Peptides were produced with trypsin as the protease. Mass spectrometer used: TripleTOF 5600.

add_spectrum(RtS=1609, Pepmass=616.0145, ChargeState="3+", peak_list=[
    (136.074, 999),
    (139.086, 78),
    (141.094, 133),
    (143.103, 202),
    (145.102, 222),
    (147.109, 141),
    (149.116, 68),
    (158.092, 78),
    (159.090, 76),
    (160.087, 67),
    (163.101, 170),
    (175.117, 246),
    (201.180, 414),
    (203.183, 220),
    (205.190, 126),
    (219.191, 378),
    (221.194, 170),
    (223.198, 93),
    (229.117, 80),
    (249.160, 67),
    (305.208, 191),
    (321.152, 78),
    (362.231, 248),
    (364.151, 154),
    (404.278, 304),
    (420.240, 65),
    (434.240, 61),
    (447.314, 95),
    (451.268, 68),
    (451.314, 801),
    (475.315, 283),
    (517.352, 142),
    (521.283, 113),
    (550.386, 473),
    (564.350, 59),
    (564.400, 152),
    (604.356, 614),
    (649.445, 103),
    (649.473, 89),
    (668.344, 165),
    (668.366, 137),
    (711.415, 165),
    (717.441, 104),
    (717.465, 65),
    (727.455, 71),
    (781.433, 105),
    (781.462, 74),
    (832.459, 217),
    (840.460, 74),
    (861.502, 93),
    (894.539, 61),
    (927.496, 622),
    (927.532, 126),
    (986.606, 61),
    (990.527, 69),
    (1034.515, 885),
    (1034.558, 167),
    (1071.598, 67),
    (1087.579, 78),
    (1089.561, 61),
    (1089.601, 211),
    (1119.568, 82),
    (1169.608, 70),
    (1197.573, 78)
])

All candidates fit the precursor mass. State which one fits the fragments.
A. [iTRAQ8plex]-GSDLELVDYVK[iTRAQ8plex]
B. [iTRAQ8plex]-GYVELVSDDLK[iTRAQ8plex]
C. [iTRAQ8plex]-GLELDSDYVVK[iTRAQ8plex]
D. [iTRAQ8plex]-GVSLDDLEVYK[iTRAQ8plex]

C
Matches among the b and y ions: 4 for A, 3 for B, 11 for C and 2 for D.

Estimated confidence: 99%
Labelled peaks:
  136.074 imm(Y)
  1034.515 b7
  451.314 y1
  604.356 b3
  550.386 y2
  475.315 b2
  362.231 b1
  832.459 b5
  305.208 intact tag
  927.532 y5
  717.441 b4
  649.445 y3
  447.314 a2
  229.117 int LD
  1197.573 b8